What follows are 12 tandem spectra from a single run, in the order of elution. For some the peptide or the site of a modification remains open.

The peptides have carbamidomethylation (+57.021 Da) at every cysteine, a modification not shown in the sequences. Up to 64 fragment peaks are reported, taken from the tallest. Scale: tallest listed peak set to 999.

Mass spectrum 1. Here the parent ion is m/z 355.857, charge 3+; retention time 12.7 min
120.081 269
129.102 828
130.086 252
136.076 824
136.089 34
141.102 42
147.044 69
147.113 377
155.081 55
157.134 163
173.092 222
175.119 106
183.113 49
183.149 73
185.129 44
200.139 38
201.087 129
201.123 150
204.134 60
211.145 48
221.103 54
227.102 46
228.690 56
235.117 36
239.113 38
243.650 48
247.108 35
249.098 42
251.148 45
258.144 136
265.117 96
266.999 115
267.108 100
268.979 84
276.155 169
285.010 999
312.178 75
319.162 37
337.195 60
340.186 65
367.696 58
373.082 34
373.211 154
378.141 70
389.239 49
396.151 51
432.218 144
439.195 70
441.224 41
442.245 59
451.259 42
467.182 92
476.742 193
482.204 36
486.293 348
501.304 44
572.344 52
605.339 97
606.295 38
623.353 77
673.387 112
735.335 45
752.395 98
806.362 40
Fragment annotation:
  147.11 y1
  276.16 y2
  373.21 y3
  501.30 y4
  572.34 y5
  673.39 y6
  337.20 y6(2+)
  451.26 y8(2+)
  129.10 y1-H2O
  130.09 y1-NH3
  258.14 y2-H2O
  442.25 y8-H2O(2+)
  265.12 a2
  136.08 immonium Y
Rank 1: YEVTAKPEK with an M+1 precursor [90%]

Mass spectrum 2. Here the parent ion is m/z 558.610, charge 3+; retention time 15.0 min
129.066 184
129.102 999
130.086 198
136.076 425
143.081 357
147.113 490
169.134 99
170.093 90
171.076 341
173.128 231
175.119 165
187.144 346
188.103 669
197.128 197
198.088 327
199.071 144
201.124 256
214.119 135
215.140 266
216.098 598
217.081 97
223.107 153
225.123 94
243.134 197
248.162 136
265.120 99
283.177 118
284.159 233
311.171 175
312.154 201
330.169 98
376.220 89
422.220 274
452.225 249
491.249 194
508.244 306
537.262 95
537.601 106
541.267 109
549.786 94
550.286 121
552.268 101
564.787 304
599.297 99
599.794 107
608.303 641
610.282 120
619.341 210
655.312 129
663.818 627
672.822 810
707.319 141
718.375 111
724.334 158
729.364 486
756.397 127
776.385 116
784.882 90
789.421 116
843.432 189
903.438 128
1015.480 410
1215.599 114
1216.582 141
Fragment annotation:
  147.11 y1
  248.16 y2
  376.22 y3
  491.25 y4
  619.34 y5
  756.40 y6
  843.43 y7
  422.22 y7(2+)
  1015.48 y9
  508.24 y9(2+)
  564.79 y10(2+)
  1215.60 y11
  608.30 y11(2+)
  672.82 y12(2+)
  729.36 y13(2+)
  216.10 b2
  129.10 y1-H2O
  130.09 y1-NH3
  599.30 y11-H2O(2+)
  599.79 y11-NH3(2+)
  663.82 y12-H2O(2+)
  198.09 b2-H2O
  199.07 b2-NH3
  311.17 b3-H2O
  312.15 b3-NH3
  188.10 a2
  552.27 p-H2O(3+)
  173.13 int. SL-CO
  187.14 int. TI-CO
  197.13 int. TI-H2O
  201.12 int. SL
  215.14 int. TI
  217.08 int. ES
  225.12 int. IE-H2O
  243.13 int. IE
  330.17 int. IES
Rank 1: NTIESLGDSHKDQTK with an M+1 precursor [99%]

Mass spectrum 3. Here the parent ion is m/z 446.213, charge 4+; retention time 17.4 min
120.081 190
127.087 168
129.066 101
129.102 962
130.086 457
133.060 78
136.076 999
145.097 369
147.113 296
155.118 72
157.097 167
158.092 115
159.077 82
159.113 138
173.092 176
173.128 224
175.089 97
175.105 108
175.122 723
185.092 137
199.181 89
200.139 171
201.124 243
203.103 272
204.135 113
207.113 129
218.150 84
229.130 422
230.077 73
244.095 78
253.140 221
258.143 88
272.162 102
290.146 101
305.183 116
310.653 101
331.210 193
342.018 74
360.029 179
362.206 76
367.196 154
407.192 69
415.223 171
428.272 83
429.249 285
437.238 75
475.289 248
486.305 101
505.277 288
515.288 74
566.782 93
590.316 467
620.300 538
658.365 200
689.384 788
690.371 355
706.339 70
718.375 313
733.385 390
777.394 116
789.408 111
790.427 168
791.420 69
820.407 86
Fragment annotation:
  175.12 y1
  290.15 y2
  505.28 y4
  253.14 y4(2+)
  620.30 y5
  310.65 y5(2+)
  733.39 y6
  367.20 y6(2+)
  566.78 y10(2+)
  407.19 b3
  158.09 y1-NH3
  415.22 y7-NH3(2+)
  136.08 immonium Y
Rank 1: YKDQN[Deamidated]GDNIIDSKDR [85%]; alternatively another sequence or form [15%]

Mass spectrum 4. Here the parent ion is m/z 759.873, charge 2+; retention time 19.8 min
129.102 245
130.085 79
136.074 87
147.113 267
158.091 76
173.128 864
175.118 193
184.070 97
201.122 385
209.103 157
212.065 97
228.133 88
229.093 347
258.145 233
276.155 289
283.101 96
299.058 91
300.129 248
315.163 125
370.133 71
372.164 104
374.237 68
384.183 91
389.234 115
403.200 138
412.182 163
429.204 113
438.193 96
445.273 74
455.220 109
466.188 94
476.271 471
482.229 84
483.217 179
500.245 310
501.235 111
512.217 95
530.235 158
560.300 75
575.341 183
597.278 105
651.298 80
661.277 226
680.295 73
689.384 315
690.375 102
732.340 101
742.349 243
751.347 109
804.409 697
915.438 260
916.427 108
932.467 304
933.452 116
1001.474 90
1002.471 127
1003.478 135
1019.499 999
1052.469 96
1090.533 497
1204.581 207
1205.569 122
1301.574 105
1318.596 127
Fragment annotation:
  147.11 y1
  276.16 y2
  389.23 y3
  476.27 y4
  575.34 y5
  689.38 y6
  804.41 y7
  932.47 y8
  1019.50 y9
  1090.53 y10
  1204.58 y11
  201.12 b2
  315.16 b3
  429.20 b4
  500.25 b5
  129.10 y1-H2O
  130.09 y1-NH3
  258.15 y2-H2O
  915.44 y8-NH3
  1001.47 y9-H2O
  1002.47 y9-NH3
  651.30 y12-NH3(2+)
  412.18 b4-NH3
  482.23 b5-H2O
  483.22 b5-NH3
  173.13 a2
  228.13 int. LN
  229.09 int. NN
  300.13 int. NNA
  1003.48 y9-NH3 M+1
Rank 1: SLNNASQN[Deamidated]NVSIEK [75%]; alternatively SLNNASQNN[Deamidated]VSIEK [25%]
The peaks do not settle the modification site.

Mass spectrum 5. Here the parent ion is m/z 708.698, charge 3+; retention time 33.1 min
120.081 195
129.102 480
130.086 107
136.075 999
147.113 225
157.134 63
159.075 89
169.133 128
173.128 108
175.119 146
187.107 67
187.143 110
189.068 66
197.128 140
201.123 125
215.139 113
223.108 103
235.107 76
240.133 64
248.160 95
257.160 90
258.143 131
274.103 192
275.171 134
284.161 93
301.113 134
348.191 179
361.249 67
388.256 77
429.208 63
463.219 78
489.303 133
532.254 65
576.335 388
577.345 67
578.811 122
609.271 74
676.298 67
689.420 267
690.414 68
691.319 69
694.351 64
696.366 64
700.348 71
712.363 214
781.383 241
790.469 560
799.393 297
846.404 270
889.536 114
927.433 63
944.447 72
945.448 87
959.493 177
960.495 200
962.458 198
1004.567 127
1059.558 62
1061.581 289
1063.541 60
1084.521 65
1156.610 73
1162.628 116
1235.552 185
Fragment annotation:
  147.11 y1
  275.17 y2
  388.26 y3
  489.30 y4
  576.34 y5
  689.42 y6
  790.47 y7
  889.54 y8
  1004.57 y9
  1061.58 y10
  1162.63 y11
  301.11 b3
  429.21 b4
  712.36 b7
  799.39 b8
  962.46 b9
  532.25 b10(2+)
  1235.55 b12
  129.10 y1-H2O
  130.09 y1-NH3
  257.16 y2-H2O
  258.14 y2-NH3
  694.35 b7-H2O
  781.38 b8-H2O
  944.45 b9-H2O
  609.27 b12-H2O(2+)
  159.08 int. TG
  173.13 int. VT-CO
  187.11 int. SV
  187.14 int. TI-CO
  197.13 int. TI-H2O
  201.12 int. VT
  215.14 int. TI
  274.10 int. TGD
  284.16 int. PSV
  136.08 immonium Y
Rank 1: N[Deamidated]GQKPSVSYTGDVTISTIQK [98%]

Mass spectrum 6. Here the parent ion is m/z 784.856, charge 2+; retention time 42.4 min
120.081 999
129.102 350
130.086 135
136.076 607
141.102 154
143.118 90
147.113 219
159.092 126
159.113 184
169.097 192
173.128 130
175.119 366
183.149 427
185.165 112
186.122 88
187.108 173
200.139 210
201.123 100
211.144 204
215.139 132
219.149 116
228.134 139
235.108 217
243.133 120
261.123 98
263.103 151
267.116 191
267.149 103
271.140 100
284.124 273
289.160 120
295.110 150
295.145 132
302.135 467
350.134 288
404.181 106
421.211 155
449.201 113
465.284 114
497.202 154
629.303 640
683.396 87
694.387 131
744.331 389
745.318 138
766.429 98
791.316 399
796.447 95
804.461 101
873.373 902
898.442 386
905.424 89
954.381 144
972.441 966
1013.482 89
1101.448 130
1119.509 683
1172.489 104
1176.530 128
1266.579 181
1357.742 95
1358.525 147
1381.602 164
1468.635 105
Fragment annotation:
  175.12 y1
  629.30 y5
  744.33 y6
  873.37 y7
  972.44 y8
  1119.51 y9
  1266.58 y10
  1381.60 y11
  1468.64 y12
  187.11 b2
  302.14 b3
  449.20 b4
  169.10 b2-H2O
  284.12 b3-H2O
  159.11 a2
  421.21 a4
  235.11 int. DF-CO
  263.10 int. DF
  267.15 int. FF-CO
  295.15 int. FF
  350.13 int. SDF
  497.20 int. SDFF
  120.08 immonium F
  136.08 immonium Y
Rank 1: VSDFFVEDGSYFR with an M+1 precursor [99%]

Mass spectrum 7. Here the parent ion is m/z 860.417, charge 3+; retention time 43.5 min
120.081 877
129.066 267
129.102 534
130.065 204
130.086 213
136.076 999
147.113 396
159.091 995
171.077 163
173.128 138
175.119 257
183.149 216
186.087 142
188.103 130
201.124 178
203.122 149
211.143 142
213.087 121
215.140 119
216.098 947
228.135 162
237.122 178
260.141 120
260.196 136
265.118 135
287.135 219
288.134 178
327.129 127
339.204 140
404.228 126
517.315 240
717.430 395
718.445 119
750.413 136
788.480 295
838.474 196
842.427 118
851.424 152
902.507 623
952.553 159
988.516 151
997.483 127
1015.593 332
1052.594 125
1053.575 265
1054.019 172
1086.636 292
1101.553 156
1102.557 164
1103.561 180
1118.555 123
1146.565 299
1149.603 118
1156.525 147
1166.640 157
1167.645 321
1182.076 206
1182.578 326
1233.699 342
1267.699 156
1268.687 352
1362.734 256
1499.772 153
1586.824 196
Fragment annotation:
  175.12 y1
  404.23 y3
  517.32 y4
  717.43 y6
  902.51 y8
  1015.59 y9
  1086.64 y10
  1233.70 y11
  1362.73 y12
  1499.77 y13
  750.41 y13(2+)
  1586.82 y14
  1146.57 y20(2+)
  1182.08 y21(2+)
  216.10 b2
  287.14 b3
  327.13 b4-NH3
  188.10 a2
  129.07 int. AG
  173.13 int. SI-CO
  186.09 int. NA
  201.12 int. SI
  228.14 int. IN
  260.14 int. TW-CO
  288.13 int. TW
  120.08 immonium F
  159.09 immonium W
  1182.58 y21(2+) M+1
Rank 1: TNAGEMTTWSHEFAINASIIQTR with an M+1 precursor [99%]

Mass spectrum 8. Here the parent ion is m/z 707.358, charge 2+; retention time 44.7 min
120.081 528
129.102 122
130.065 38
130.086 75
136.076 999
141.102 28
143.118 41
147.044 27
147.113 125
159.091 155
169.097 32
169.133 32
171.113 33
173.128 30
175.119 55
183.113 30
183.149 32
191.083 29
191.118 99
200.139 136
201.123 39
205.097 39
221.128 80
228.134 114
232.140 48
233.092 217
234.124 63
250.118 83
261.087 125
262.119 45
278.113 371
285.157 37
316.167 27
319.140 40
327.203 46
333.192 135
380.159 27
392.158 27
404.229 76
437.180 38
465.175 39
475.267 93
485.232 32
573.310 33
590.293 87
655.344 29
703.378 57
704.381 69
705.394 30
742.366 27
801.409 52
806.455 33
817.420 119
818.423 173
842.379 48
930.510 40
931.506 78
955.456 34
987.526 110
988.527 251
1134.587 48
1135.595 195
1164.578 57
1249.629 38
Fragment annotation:
  147.11 y1
  333.19 y2
  404.23 y3
  475.27 y4
  590.29 y5
  703.38 y6
  817.42 y7
  930.51 y8
  987.53 y9
  1134.59 y10
  278.11 b2
  129.10 y1-H2O
  130.09 y1-NH3
  316.17 y2-NH3
  261.09 b2-NH3
  465.18 b4-NH3
  250.12 a2
  143.12 int. GL-CO
  171.11 int. GL
  200.14 int. LN-CO
  205.10 int. FG
  228.13 int. LN
  234.12 int. NF-CO
  262.12 int. NF
  285.16 int. GLN
  319.14 int. NFG
  120.08 immonium F
  136.08 immonium Y
  159.09 immonium W
  704.38 y6 M+1
  818.42 y7 M+1
  931.51 y8 M+1
  988.53 y9 M+1
  1135.60 y10 M+1
Rank 1: YNFGLNLDAAWK with an M+2 precursor [99%]

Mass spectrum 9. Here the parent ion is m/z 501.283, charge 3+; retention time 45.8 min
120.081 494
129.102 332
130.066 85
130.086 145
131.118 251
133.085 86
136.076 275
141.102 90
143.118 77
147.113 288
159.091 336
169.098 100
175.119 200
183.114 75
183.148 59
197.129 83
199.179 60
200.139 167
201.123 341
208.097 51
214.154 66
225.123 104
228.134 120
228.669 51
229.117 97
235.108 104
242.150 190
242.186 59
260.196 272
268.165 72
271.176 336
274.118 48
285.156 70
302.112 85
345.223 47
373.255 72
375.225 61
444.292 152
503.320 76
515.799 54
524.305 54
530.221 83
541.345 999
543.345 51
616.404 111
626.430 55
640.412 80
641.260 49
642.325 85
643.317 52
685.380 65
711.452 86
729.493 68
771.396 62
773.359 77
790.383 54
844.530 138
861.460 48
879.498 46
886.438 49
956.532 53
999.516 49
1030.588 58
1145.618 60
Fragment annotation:
  147.11 y1
  260.20 y2
  375.23 y3
  503.32 y4
  616.40 y5
  729.49 y6
  1030.59 y8
  515.80 y8(2+)
  1145.62 y9
  242.15 b2
  129.10 y1-H2O
  130.09 y1-NH3
  242.19 y2-H2O
  685.38 y11-NH3(2+)
  225.12 b2-NH3
  214.15 a2
  530.22 int. LDWD
  159.09 immonium W
Rank 1: LQLDWDIIKDLK with an M+2 precursor [80%]; alternatively LQ[Deamidated]LDWDIIKDLK with an M+1 precursor [5%]
Either deamidation, or the instrument picked a heavier isotope.

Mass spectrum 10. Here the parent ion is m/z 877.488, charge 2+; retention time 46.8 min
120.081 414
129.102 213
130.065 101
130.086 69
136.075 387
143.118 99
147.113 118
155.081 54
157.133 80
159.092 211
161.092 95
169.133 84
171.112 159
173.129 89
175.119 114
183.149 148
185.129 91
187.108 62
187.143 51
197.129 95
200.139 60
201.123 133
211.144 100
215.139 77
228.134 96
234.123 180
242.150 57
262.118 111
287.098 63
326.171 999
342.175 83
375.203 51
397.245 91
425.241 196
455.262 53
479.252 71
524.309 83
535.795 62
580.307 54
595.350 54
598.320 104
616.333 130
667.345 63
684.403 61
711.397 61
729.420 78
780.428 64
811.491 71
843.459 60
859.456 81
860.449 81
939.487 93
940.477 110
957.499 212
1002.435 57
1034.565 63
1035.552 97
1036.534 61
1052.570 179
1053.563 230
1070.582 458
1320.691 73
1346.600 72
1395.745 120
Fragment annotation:
  161.09 y2
  684.40 y7
  185.13 b2
  242.15 b3
  616.33 b7
  729.42 b8
  843.46 b9
  957.50 b10
  1070.58 b11
  1395.75 b14
  598.32 b7-H2O
  711.40 b8-H2O
  939.49 b10-H2O
  940.48 b10-NH3
  1052.57 b11-H2O
  1053.56 b11-NH3
  157.13 a2
  326.17 int. PLD
  342.18 int. INN
  425.24 int. PLDV
  455.26 int. INNL
  524.31 int. PLDVV
Rank 1: LAGTSSVINNLPLDVVAA [99%]

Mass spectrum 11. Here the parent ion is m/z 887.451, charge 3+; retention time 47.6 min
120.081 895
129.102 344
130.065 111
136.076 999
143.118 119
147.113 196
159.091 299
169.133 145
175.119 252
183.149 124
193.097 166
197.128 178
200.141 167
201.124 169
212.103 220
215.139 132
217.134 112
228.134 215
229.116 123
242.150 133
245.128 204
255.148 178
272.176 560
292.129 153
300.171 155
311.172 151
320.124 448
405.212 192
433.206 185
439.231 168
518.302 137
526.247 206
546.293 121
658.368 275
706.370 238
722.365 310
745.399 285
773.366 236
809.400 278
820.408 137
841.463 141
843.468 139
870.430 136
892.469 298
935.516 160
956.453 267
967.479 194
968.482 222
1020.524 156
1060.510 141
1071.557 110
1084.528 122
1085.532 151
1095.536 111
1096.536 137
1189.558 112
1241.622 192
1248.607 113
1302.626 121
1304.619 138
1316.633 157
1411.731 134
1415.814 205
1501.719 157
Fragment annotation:
  175.12 y1
  526.25 y4
  722.37 y6
  809.40 y7
  956.45 y8
  1084.53 y9
  1304.62 y11
  320.12 b3
  433.21 b4
  546.29 b5
  1071.56 b10
  1411.73 b14
  658.37 y6-CH4SO
  745.40 y7-CH4SO
  892.47 y8-CH4SO
  1020.52 y9-CH4SO
  292.13 a3
  405.21 a4
  228.13 int. GLG
  311.17 int. PNV
  439.23 int. PNVQ
  120.08 immonium F
  136.08 immonium Y
  1085.53 y9 M+1
Rank 1: FGDLLSPNVQLGLGYQFSPVFGM[Oxidation]R with an M+2 precursor [75%]; alternatively FGDLISPNVQLGLGYQFSPVFGM[Oxidation]R with an M+2 precursor [20%]
The sequence fits with Ile and with Leu.

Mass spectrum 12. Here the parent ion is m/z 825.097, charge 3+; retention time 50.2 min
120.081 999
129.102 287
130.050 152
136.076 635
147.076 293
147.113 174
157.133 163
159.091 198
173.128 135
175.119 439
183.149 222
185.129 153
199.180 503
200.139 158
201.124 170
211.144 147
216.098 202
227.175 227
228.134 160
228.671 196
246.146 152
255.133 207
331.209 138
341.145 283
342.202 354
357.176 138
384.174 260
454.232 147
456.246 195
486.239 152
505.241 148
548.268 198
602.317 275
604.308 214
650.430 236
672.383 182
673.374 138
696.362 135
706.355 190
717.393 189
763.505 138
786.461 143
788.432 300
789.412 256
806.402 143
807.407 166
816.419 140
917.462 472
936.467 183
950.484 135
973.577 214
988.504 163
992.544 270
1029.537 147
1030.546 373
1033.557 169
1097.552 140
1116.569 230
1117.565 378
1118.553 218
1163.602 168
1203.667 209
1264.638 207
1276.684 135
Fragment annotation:
  175.12 y1
  505.24 y4
  604.31 y5
  717.39 y6
  788.43 y7
  917.46 y8
  1030.55 y9
  706.36 y19(3+)
  988.50 b9
  1163.60 y21-NH3(2+)
  341.15 int. PEN
  342.20 int. IVE
  357.18 int. ENL
  454.23 int. PENL
  696.36 int. PENLIE
  136.08 immonium Y
Rank 1: QLLANYADVPENLIEAIVESNR with an M+2 precursor [85%]; alternatively another sequence or form [15%]

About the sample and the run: Cleaved with trypsin. Instrument: Q Exactive HF (fragmentation by HCD).